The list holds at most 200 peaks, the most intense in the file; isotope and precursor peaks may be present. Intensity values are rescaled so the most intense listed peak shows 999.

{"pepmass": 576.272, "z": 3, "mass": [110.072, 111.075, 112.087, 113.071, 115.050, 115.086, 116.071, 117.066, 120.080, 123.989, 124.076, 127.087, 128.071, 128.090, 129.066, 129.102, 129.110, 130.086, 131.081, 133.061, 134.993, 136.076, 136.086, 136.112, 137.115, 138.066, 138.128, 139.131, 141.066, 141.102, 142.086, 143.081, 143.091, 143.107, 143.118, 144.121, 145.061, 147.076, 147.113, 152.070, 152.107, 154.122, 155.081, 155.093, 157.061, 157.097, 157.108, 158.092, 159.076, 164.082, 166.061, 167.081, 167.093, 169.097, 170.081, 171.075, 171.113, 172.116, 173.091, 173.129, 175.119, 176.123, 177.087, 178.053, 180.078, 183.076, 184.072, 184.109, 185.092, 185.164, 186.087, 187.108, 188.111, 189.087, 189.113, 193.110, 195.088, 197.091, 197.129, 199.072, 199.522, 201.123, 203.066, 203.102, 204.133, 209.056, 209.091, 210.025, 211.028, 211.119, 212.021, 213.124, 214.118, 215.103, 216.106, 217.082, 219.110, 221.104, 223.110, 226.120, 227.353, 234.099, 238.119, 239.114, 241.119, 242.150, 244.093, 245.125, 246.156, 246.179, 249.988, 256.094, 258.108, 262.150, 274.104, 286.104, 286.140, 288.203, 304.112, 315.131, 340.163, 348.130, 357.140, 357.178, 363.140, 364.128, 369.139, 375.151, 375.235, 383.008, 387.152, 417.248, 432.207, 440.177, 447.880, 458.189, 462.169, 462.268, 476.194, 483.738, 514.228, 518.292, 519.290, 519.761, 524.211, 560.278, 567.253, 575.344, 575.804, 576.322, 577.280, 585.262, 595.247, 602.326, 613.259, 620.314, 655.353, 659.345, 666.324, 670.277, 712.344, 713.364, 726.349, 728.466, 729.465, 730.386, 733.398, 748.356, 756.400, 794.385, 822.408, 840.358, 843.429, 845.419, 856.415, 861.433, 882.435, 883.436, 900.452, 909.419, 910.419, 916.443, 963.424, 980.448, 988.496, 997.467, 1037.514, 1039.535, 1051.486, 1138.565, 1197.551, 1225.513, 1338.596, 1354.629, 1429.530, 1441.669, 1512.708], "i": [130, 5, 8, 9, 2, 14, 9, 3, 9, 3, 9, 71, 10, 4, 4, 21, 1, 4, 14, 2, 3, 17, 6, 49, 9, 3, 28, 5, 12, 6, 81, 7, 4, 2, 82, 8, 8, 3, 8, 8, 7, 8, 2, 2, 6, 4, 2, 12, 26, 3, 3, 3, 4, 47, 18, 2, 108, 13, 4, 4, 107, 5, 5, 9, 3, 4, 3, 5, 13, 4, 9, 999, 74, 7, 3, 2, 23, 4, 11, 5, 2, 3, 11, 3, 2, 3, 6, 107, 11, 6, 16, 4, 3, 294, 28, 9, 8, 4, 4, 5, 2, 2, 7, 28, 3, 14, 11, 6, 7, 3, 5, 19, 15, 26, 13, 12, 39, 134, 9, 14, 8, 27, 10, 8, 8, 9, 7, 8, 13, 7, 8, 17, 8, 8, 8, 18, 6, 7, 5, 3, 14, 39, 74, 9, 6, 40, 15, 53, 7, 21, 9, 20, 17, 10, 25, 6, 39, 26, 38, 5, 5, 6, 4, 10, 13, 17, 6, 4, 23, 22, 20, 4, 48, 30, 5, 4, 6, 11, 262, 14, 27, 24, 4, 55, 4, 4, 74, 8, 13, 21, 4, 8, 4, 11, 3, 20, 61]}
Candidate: DVASDTTHGSTHTELR
Match confidence: secure
Other contenders: n/a
PTMs: none
Molecular formula: C69H111N23O29
Theoretical neutral mass: 1725.7918 Da
Matched intensity: 63%
Bonds covered: 14 of 15
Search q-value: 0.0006
Measured neutral mass: 1725.794 Da
Order not shown by the fragments: D1-V2
Peak identities:
- 175.12: y1
- 288.20: y2
- 417.25: y3
- 518.29: y4
- 655.35: y5
- 756.40: y6
- 843.43: y7
- 900.45: y8
- 1037.51: y9
- 1138.57: y10
- 620.31: y11^2
- 1354.63: y12
- 1441.67: y13
- 1512.71: y14
- 215.10: b2
- 286.14: b3
- 157.11: y1-H2O
- 158.09: y1-NH3
- 882.44: y8-H2O
- 197.09: b2-H2O
- 187.11: a2
- 117.07: int(GS-CO)
- 131.08: int(AS-CO)
- 141.07: int(AS-H2O)
- 143.12: int(VA-CO)
- 145.06: int(GS)
- 159.08: int(AS)
- 167.09: int(HG-CO)
- 171.08: int(ST-H2O)
- 171.11: int(VA)
- 185.09: int(TT-H2O)
- 189.09: int(ST)
- 195.09: int(HG)
- 199.07: int(DT-H2O)
- 203.07: int(SD)
- 203.10: int(TT)
- 211.12: int(TH-CO)
- 217.08: int(DT)
- 221.10: int(TH-H2O)
- 239.11: int(TH)
- 256.09: int(ASD-H2O)
- 274.10: int(ASD)
- 286.10: int(SDT-H2O)
- 304.11: int(SDT)
- 340.16: int(TTH)
- 375.15: int(ASDT)
- 110.07: H immonium
- 112.09: R-NH3 immonium
- 111.08: H immonium 13C
- 144.12: int(VA-CO) 13C
- 172.12: int(VA) 13C
- 176.12: y1 13C
- 188.11: a2 13C
- 189.11: a2 13C2
- 216.11: b2 13C

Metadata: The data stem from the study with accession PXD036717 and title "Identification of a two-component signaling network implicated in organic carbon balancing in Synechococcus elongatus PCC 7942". The material is from Synechococcus elongatus PCC 7942 = FACHB-805. Sample details: strain: PCC 7942; material: cells; genotype: sucrose export strain (CscB-SPS); extract: streptavidin-enriched biotinylated proteins; comparison: RpaA-APEX2 bait versus parent strain without fusion. The enzyme used for digestion was trypsin. Mass spectrometer: Q Exactive. Note that fragments of known charge are reported as if singly charged.